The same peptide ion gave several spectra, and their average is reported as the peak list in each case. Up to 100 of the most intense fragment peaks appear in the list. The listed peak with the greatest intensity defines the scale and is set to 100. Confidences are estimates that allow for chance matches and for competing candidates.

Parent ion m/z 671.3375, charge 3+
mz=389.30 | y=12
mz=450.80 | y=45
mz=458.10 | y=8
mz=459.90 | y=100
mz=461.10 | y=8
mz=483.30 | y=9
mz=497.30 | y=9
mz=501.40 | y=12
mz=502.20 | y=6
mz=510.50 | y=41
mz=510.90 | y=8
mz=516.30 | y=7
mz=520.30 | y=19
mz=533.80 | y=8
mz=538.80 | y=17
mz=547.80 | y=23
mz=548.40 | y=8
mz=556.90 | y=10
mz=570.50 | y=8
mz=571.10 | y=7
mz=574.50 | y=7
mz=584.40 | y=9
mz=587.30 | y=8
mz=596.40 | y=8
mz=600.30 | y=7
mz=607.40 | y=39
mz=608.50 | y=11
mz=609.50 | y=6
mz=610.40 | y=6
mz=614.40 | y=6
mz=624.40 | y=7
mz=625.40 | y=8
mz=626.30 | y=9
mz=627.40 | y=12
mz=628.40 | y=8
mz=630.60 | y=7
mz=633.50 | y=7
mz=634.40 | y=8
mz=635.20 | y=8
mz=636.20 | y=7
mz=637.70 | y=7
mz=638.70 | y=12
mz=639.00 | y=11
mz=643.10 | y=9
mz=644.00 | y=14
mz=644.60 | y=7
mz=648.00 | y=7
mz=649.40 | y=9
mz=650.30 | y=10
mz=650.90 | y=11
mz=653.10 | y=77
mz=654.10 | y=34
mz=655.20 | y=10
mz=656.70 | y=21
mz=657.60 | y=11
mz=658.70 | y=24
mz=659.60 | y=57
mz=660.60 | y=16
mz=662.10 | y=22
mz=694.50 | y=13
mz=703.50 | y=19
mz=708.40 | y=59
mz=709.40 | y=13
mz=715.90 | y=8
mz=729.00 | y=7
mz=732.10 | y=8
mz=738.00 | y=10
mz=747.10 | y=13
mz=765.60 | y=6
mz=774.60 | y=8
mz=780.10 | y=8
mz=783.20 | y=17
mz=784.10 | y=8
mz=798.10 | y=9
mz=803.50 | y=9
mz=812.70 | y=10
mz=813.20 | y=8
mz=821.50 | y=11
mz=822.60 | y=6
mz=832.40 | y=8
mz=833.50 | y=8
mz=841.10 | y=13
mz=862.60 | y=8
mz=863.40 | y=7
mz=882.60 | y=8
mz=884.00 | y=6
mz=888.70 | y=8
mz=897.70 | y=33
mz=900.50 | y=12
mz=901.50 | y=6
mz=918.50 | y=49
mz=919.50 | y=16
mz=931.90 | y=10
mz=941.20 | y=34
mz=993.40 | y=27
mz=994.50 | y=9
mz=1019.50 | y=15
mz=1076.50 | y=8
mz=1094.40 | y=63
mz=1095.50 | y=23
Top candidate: MSLDYHFVTPLTSMTIR 0.99
Matched intensity: 49%; Bond coverage: 11 of 16
Fragment annotation: 389.30 -> y3+; 520.30 -> y4+; 607.40 -> y5+; 708.40 -> y6+; 821.50 -> y7+; 918.50 -> y8+; 459.90 -> y8++; 1019.50 -> y9+; 510.50 -> y9++; 633.50 -> y11++; 841.10 -> y14++; 897.70 -> y15++; 941.20 -> y16++; 993.40 -> b8+; 497.30 -> b8++; 1094.40 -> b9+; 547.80 -> b9++; 596.40 -> b10++; 653.10 -> b11++; 703.50 -> b12++; 747.10 -> b13++; 1076.50 -> b9-H2O+; 803.50 -> b14-H2O++ or y7-H2O+; 608.50 -> y5+ isotope; 709.40 -> y6+ isotope; 822.60 -> y7+ isotope; 994.50 -> b8+ isotope; 1095.50 -> b9+ isotope

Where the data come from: In terms of species, the sample is from Rattus norvegicus. Acquired with CID fragmentation. Fragment masses are of low resolution, good to about 0.5 m/z.